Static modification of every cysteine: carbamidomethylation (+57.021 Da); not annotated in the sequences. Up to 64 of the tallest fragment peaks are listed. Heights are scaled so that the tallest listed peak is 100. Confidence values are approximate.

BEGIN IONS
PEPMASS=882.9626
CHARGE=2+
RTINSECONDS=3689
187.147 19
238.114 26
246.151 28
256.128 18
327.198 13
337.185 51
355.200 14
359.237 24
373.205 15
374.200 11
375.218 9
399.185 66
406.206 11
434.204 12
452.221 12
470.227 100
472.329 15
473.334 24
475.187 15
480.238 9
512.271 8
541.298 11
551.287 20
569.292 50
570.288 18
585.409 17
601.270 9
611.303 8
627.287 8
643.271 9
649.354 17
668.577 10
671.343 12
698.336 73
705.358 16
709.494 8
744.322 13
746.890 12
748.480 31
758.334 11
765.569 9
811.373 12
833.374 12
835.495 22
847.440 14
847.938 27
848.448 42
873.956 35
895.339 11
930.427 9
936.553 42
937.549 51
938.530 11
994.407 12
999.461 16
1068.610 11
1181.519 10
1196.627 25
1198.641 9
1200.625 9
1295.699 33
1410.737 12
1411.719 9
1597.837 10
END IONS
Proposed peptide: APSVDVEMTSYLLLAR - 0.99
PTMs: none; Theoretical neutral mass: 1763.9128 Da; Precursor error: -1.2 ppm; Matched intensity: 64%; Cleavages seen: 12 of 15; Residues whose order the peaks leave open: P2-S3, L14-R16
Labelled peaks: {"238.11": "b3-H2O", "256.13": "b3", "337.19": "b4-H2O", "355.20": "b4", "359.24": "y3", "399.19": "internal PSVD", "452.22": "b5-H2O", "470.23": "b5", "472.33": "y4", "475.19": "internal DVEM", "541.30": "a6", "551.29": "b6-H2O", "569.29": "b6", "585.41": "y5", "698.34": "b7", "746.89": "y13-NH3(2+)", "748.48": "y6", "811.37": "b8-H2O", "835.50": "y7", "847.44": "y15(2+)", "847.94": "y15(2+) isotope", "848.45": "y15(2+) 2nd isotope", "873.96": "prec-H2O(2+)", "930.43": "b9", "936.55": "y8", "999.46": "b10-H2O", "1196.63": "y10", "1295.70": "y11", "1410.74": "y12"}

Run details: Protease for the digest: trypsin. Spectra from maXis.